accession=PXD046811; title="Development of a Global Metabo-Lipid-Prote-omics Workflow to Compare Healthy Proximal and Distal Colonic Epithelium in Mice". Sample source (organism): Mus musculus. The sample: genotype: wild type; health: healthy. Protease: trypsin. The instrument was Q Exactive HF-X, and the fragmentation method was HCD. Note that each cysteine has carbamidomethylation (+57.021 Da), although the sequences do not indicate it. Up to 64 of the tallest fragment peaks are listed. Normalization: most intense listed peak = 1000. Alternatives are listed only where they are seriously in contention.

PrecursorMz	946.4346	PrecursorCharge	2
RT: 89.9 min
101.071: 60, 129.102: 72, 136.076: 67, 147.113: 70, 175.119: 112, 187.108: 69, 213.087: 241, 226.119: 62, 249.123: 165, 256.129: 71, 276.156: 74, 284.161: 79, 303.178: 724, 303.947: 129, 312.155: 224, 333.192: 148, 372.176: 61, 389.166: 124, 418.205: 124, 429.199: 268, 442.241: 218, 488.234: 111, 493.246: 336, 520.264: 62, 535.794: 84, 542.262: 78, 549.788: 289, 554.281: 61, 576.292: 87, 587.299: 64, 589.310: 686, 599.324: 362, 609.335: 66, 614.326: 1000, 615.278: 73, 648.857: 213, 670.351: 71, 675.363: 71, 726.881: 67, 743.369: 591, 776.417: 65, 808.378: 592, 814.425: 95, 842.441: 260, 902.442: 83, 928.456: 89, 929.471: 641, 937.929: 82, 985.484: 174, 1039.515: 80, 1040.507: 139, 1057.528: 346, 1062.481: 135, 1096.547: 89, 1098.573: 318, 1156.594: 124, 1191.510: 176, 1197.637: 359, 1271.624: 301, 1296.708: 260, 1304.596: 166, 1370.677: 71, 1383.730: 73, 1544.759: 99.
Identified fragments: {"y1 +K": 147.113, "y2 +E": 276.156, "y6": 670.351, "y8 +TM": 902.442, "y9 +C": 1062.481, "y10 +E": 1191.510, "y11 +L": 1304.596, "y14^2+ +PDV": 808.378, "y1-H2O": 129.102, "a2": 249.123, "parent-NH3^2+": 937.929}
Proposed sequence: EFPDVLECTMSHAVEK [probable, 90%]
Mods: only the fixed ones | Formula: C81H126N20O28S2 | Error: +2.9 ppm | Cleavages seen: 8 of 15 | Source protein: Glutamate--cysteine ligase regulatory subunit (Gclm, O09172)